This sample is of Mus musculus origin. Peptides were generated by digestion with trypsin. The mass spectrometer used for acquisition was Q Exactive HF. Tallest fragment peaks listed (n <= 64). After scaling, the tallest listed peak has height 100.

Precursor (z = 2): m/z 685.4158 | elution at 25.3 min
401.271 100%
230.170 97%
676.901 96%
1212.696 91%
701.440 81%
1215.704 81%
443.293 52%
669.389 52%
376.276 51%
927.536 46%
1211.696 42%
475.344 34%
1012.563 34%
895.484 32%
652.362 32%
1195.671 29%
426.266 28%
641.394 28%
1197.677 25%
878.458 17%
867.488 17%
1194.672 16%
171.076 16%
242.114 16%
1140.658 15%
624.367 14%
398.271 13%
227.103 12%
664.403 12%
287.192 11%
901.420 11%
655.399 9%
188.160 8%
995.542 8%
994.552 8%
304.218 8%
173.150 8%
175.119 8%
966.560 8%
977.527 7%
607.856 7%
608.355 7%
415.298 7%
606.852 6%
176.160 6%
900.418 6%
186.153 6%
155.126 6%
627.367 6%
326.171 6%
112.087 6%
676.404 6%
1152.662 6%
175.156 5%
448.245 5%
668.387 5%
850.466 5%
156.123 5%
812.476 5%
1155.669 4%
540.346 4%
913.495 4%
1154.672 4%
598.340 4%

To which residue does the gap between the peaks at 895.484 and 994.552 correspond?
The spacing comes out at 99.068. That corresponds to valine (V), residue mass 99.068.

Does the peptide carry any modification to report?
Yes, the peptide bears a TMT 6/10/11-plex tag on the N-terminus and a TMT 6/10/11-plex tag on K8.

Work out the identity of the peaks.
imm R-NH3 (112.087), internal PE (227.103), cleaved tag (230.170), b1 (287.192), internal PEV (326.171), y1 (376.276), a2 (415.298), b2-NH3 (426.266), b2 (443.293), b6++ (448.245), y2 (475.344), b3 (540.346), a4 (641.394), b4-NH3 (652.362), b4 (669.389), p-H2O++ (676.404), p-NH3++ (676.901), y4 (701.440), y5-H2O (812.476), a6 (867.488), b6-NH3 (878.458), b6 (895.484), y6 (927.536), a7 (966.560), b7-NH3 (977.527), b7 (994.552)

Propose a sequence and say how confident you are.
{"[TMT6plex]-GRPEPEVK[TMT6plex]": "high, 99%"}

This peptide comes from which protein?
Titin (Ttn, A2ASS6), residues 26922 to 26929.